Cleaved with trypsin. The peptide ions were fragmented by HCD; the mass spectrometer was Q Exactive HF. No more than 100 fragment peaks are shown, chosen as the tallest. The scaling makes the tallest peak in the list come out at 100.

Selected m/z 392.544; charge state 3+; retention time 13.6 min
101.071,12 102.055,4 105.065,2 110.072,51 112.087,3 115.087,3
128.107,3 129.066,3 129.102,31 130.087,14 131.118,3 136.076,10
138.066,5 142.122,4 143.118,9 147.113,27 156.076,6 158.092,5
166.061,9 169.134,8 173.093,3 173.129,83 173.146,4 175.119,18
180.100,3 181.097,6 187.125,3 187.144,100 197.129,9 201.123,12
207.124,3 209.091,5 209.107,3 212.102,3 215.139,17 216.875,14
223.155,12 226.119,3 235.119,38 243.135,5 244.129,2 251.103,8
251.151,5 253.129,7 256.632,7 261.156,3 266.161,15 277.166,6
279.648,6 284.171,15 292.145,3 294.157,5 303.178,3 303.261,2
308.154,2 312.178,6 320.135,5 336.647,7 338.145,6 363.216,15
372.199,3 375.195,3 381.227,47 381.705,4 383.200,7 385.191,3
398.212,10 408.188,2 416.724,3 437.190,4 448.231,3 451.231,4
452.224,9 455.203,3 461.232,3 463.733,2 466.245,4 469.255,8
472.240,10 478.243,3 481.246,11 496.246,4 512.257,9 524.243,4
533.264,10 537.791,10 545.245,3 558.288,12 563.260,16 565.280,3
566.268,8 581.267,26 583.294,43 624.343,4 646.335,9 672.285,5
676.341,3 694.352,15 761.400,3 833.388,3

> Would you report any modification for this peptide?
The answer is no.

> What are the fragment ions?
147.113 y1
284.171 y2
381.227 y3
496.246 y4
624.343 y5
761.400 y6
416.724 y7++
481.246 y8++
537.791 y9++
215.139 b2
129.102 y1-H2O
130.087 y1-NH3
266.161 y2-H2O
363.216 y3-H2O
478.243 y4-H2O
372.199 y6-H2O++
472.240 y8-H2O++
197.129 b2-H2O
187.144 a2
320.135 internal EAH-H2O
338.145 internal EAH
451.231 internal LEAH
452.224 internal AHKD
102.055 imm(E)
110.072 imm(H)

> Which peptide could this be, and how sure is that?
{"TLEAHKDPHK": 0.99}

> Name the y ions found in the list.
y1, y2, y3, y4, y5, y6, y7, y8 and y9.

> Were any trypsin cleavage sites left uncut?
1 missed: after K6.